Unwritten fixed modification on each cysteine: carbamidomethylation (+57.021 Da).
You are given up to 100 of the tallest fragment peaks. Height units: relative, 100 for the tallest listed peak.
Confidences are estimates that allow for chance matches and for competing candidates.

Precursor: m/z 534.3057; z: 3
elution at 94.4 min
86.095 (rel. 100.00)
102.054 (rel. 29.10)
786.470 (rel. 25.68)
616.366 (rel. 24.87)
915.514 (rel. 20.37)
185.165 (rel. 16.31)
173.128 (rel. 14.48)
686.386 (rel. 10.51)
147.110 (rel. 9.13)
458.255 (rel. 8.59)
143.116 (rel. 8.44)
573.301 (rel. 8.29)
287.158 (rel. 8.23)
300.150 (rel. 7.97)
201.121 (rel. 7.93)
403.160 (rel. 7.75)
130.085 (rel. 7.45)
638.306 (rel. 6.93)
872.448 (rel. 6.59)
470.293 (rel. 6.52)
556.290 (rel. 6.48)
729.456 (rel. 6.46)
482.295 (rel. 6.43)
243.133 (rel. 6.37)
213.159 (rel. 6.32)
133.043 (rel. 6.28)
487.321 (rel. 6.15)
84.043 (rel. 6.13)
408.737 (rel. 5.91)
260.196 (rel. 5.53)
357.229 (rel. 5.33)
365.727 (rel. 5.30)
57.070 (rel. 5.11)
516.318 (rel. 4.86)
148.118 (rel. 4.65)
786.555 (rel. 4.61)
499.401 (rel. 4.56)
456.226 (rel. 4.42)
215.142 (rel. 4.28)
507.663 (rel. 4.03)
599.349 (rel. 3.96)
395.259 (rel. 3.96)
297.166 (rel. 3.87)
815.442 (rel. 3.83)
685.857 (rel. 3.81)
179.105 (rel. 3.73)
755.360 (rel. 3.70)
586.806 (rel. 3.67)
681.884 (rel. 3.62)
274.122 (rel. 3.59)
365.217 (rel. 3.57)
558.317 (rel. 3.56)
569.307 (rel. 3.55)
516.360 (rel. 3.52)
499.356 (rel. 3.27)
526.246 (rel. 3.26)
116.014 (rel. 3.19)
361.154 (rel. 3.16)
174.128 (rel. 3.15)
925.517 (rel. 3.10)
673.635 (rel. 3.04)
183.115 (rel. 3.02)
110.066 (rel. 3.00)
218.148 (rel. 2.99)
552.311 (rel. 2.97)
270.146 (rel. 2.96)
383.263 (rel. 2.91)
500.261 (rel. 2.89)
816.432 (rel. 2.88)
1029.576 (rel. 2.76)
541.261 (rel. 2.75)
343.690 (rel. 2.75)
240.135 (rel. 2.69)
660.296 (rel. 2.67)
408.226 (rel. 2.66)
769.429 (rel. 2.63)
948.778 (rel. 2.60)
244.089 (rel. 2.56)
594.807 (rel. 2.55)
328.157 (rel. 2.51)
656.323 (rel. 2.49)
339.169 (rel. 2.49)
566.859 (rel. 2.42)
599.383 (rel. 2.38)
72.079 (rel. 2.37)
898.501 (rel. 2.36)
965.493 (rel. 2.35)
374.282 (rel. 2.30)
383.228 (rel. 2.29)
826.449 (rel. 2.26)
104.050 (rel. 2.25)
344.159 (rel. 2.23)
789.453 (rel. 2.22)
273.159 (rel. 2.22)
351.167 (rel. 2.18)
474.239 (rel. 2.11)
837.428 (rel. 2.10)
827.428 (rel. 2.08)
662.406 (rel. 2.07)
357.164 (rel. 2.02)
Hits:
1. IVTVCLEGLENILK, 0.99
Modified residues: only the fixed ones | Explained intensity: 62% | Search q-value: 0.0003 | Precursor neutral mass: 1599.895 Da | Stretches of unproven order: I1-V2, T3-V4, N11-I12
What each peak is: 86.095 = immonium L/I | 102.054 = immonium E | 786.470 = y7 | 616.366 = y5 | 915.514 = y8 | 185.165 = a2 | 173.128 = internal VT-CO | 686.386 = b6 | 147.110 = y1 | 458.255 = y8^2 | 573.301 = b5 | 201.121 = internal VT | 403.160 = internal CLE | 130.085 = y1-NH3 | 872.448 = b8 | 470.293 = y4-NH3 | 729.456 = y6 | 243.133 = internal LE | 213.159 = b2 | 133.043 = immonium C(cam) | 487.321 = y4 | 84.043 = immonium E-H2O | 260.196 = y2 | 599.349 = y5-NH3 | 395.259 = b4-H2O | 815.442 = b7 | 685.857 = y12-H2O^2 | 274.122 = internal CL | 361.154 = internal TVC | 769.429 = y7-NH3 | 244.089 = internal EN | 594.807 = y10^2 | 72.079 = immonium V | 898.501 = y8-NH3 | 474.239 = internal TVCL

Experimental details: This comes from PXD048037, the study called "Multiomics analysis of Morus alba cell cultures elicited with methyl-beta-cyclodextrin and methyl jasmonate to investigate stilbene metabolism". The sample comes from Morus alba. Sample conditions: material: suspension culture cells; extract: total protein, phenol extraction, tryptic digest; treatment: control (unelicited); time: 72 h. The protein sample was treated with trypsin for digestion. Spectra from 6550 iFunnel Q-TOF LC/MS, fragmentation method CID.